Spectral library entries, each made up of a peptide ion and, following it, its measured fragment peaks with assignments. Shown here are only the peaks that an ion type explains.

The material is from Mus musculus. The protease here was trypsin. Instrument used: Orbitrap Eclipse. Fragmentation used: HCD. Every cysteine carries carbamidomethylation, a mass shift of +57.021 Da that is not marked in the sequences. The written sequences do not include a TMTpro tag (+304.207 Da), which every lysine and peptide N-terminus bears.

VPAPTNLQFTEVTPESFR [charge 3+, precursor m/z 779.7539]
120.081 5 imm F
175.119 7 y1
181.097 7 int PT-H2O
199.108 4 int PT
231.098 4 int TE
242.150 4 int LQ
295.140 11 int PTN-H2O
305.215 7 tag ion
313.151 14 int PTN
376.288 10 a1
404.283 70 b1
409.220 10 y3
426.235 6 int PTNL
544.378 7 a3
572.373 100 b3
594.325 5 int PAPTNL
618.289 8 y5-NH3
635.315 29 y5
736.363 20 y6
752.463 6 b5-H2O
770.474 9 b5
835.431 23 y7
884.516 23 b6
964.474 17 y8
997.601 7 b7
1065.521 31 y9
1212.590 30 y10
1323.629 7 y11-NH3
1340.649 10 y11
1341.652 10 y11 M+1
Match probability: 0.99

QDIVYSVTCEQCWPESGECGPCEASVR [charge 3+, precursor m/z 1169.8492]
136.076 6 imm Y
159.092 12 imm W
175.119 13 y1
227.103 8 int PE
262.086 9 int TC
290.081 8 int CE
361.220 13 y3
391.129 6 int TCE
418.139 7 int CEQ
432.257 14 y4
433.273 6 b1
548.300 33 b2
661.385 40 b3
760.453 66 b4
767.818 11 y14 2+
818.383 16 y7
875.405 25 y8
895.522 5 a5
923.517 41 b5
992.538 22 b6-H2O
1010.548 26 b6
1035.436 25 y9
1091.607 27 b7-H2O
1109.617 15 b7
1164.478 7 y10
1192.654 6 b8-H2O
1210.665 13 b8
1221.500 21 y11
1308.532 30 y12
1437.574 10 y13
1499.742 6 b10
1516.618 7 y14-H2O
1517.613 8 y14-NH3
1534.627 100 y14
1627.796 6 b11
1720.708 11 y15
1880.739 5 y16
Match probability: 0.99

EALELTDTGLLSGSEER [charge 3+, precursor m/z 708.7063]
175.119 15 y1
197.128 8 int LT-H2O
199.071 8 int TD-H2O
215.139 5 int LT
217.082 9 int TD
256.093 5 int DTG-H2O
274.104 5 int DTG
304.161 15 y2
305.214 5 tag ion
434.257 18 b1
505.294 35 b2
577.258 30 y5
618.379 42 b3
664.290 63 y6
719.426 11 a4
747.422 100 b4
777.374 44 y7
860.506 30 b5
890.458 12 y8
947.480 25 y9
961.552 6 b6
1048.529 14 y10
1076.581 9 b7
1163.557 9 y11
1216.639 5 b9-H2O
1234.651 7 b9
Match probability: 0.99

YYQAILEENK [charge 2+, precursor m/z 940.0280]
305.215 60 tag ion
440.283 36 a1
451.320 60 y1
468.278 100 b1
565.364 39 y2
603.347 16 a2
631.342 43 b2
694.407 44 y3
759.400 73 b3
823.449 36 y4
830.438 94 b4
936.534 36 y5
943.522 64 b5
1049.617 23 y6
1056.606 27 b6
1120.655 24 y7
1185.650 20 b7
Match probability: 0.99

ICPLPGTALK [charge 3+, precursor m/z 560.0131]
155.082 9 int PG
238.119 12 int PGT-H2O
256.129 9 int PGT
305.215 9 tag ion
327.167 7 int PGTA
390.304 7 a1
418.299 52 b1
436.780 5 y6-H2O 2+
445.786 7 y6 2+
451.320 48 y1
550.335 7 a2
564.405 40 y2
578.330 100 b2
635.442 16 y3
675.383 5 b3
736.490 7 y4
760.472 23 a4
788.467 48 b4
793.511 12 y5
872.553 9 y6-H2O
890.563 35 y6
Match probability: 0.99